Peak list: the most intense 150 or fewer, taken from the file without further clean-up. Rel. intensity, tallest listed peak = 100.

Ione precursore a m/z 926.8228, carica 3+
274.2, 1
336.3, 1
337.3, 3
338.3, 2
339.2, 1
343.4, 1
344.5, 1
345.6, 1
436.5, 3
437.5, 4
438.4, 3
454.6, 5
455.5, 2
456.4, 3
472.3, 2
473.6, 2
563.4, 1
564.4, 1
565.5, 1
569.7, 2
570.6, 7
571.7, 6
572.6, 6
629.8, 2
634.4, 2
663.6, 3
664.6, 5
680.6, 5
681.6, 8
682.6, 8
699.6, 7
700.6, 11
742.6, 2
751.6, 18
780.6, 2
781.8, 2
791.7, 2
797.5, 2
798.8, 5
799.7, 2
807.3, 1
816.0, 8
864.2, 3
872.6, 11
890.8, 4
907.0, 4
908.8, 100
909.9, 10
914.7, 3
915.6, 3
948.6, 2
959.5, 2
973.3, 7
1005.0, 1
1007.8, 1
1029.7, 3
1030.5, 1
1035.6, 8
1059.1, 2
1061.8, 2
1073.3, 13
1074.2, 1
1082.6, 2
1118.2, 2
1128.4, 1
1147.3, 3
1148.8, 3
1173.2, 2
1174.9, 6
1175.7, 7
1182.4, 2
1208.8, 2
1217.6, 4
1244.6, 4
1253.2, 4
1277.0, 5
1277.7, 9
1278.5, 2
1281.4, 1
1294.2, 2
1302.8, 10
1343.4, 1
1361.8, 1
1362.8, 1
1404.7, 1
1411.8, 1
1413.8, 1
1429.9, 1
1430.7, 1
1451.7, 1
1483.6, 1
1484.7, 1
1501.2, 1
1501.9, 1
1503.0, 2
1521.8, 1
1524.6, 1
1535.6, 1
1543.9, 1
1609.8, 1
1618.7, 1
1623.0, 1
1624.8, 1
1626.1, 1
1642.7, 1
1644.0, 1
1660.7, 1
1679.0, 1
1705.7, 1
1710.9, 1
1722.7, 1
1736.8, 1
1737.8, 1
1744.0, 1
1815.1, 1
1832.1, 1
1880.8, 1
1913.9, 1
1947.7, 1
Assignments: y5 634.4 | y10 1148.8 | y13^2 751.6 | y18^2 1061.8 | y19^2 1118.2 | y20^2 1174.9 | b11 1277.7 | b13 1503.0 | b14^2 816.0 | b19^2 1073.3 | b21^2 1217.6 | b22^2 1253.2 | b23^2 1302.8 | b16-H2O^2 907.0 | b20-H2O^2 1173.2 | b21-H2O^2 1208.8 | y15^2 or b15^2 872.6 | y9 or b9 1035.6 | b11 13C 1278.5
Best match: TVTELILQHQNPQQLSSNLW(diox)AAVR
How sure: 90%
Chemical formula: C121H196N36O39
Calculated mass: 2777.4460 Da
Precursor error: +0.2 ppm
Backbone bonds with an ion: 10 of 23
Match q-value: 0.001
Protein match: Roquin-1 (RC3H1, Q5TC82)
Organism: Homo sapiens
Neutral mass: 2777.447 Da

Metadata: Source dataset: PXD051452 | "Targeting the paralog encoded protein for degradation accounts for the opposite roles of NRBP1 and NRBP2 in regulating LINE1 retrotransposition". Sample from Homo sapiens. Experimental condition: strain: MCF-7; material: cells; extract: immunoprecipitate, in-gel trypsin digest. Proteolysis was carried out with trypsin. Fragment masses are of low resolution, good to about 0.5 m/z.